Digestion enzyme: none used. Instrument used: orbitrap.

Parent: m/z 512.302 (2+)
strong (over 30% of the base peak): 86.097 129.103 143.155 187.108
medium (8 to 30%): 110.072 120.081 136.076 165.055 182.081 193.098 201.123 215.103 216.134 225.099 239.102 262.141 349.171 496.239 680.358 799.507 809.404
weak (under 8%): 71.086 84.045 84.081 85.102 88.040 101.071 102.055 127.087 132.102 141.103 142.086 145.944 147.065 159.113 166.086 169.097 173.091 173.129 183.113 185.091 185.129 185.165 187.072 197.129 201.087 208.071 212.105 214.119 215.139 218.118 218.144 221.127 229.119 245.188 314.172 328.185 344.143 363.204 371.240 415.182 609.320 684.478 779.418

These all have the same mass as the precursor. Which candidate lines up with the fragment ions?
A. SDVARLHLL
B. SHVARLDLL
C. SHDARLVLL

It's C: SHDARLVLL.

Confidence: 0.98
What each peak is: 86.097 = imm L/I, 88.040 = imm D, 110.072 = imm H, 132.102 = y1, 225.099 = b2, 245.188 = y2, 680.358 = b6, 684.478 = y6, 779.418 = b7, 799.507 = y7